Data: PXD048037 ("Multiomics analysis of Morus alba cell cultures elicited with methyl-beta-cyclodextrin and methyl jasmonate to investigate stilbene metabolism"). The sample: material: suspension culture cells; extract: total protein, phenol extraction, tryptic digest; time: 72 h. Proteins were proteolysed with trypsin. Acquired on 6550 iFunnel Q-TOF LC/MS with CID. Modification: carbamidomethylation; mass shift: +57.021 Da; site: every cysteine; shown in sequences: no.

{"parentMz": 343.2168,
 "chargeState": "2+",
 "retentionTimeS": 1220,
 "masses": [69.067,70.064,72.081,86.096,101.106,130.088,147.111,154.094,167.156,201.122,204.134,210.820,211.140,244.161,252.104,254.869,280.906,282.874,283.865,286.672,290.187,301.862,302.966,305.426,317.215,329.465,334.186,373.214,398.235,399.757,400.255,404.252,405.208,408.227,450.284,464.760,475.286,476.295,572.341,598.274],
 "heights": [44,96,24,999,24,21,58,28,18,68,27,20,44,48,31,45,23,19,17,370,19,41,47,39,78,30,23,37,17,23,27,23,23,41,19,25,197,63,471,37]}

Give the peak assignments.
ion	m/z
y1	147.11
y2	204.13
y3	317.22
y4	404.25
y5	475.29
y6	572.34
y6++	286.67
y1-NH3	130.09
int(SL)	201.12
imm(P)	70.06
imm(L/I)	86.10
imm(K)	101.11

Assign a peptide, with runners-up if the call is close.
IPASLGK, probability 98%

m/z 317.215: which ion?
For m/z 317.215, the assignment is y3: the last 3 residues (LGK), charge 1+.

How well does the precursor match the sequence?
We calculate m/z 343.2158, so the error is +2.9 ppm.